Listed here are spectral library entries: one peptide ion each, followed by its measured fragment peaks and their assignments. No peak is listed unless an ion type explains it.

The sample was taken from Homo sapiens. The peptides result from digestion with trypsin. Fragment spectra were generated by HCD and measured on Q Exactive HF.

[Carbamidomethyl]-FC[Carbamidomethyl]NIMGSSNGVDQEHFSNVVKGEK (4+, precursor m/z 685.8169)
(592.255,10000) b_4,
(479.171,6784) b_3,
(758.875,5323) y_13^2,
(836.918,4543) y_15^2,
(333.176,3504) y_3,
(1009.477,3091) y_19^2,
(1000.972,2864) y_19-NH3^2,
(365.127,2772) b_2,
(893.939,2627) y_16^2,
(461.273,2578) y_4,
(564.261,2356) a_4,
(808.404,1941) y_14^2,
(860.486,1929) y_8,
(1007.560,1828) y_9,
(388.165,1764) int. C[Carbamidomethyl]NI,
(937.461,1725) y_17^2,
(1144.620,1608) y_10,
(885.424,1597) y_16-NH3^2,
(560.340,1408) y_5,
(701.361,1141) y_12^2,
(337.133,1079) a_2,
(1000.478,1034) y_19-H2O^2
Reliability: good, 90%